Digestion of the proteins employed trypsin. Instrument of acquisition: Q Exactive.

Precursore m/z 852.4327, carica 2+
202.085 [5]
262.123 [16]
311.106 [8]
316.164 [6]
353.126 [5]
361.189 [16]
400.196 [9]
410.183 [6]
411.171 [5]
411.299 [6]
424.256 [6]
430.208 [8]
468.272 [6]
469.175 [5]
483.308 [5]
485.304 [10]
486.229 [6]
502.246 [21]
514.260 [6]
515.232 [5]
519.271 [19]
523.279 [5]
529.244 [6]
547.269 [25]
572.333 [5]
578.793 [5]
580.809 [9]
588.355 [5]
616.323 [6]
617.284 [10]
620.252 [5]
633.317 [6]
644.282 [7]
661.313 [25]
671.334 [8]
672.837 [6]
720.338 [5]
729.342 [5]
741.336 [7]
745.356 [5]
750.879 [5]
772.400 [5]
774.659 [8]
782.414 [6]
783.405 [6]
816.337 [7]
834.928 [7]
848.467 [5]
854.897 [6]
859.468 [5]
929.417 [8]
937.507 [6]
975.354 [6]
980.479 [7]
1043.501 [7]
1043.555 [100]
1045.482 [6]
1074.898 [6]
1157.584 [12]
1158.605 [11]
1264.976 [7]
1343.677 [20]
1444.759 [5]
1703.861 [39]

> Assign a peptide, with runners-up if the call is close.
FNVWNPSTWSLGPAK
Estimated probability: 0.99

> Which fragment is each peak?
485.304 [y5]; 572.333 [y6]; 859.468 [y8]; 1043.555 [y10]; 1157.584 [y11]; 1343.677 [y12]; 262.123 [b2]; 361.189 [b3]; 547.269 [b4]; 661.313 [b5]; 644.282 [b5-NH3]; 741.336 [b6-NH3]; 929.417 [b8-NH3]; 519.271 [a4]; 633.317 [a5]; 1703.861 [precursor]; 400.196 [internal NVW]

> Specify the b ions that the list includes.
b2, b3, b4 and b5.

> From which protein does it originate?
AAA+ ATPase domain-containing protein (CHLRE_03g144967v5, A0A2K3DV76), residues 298 to 312.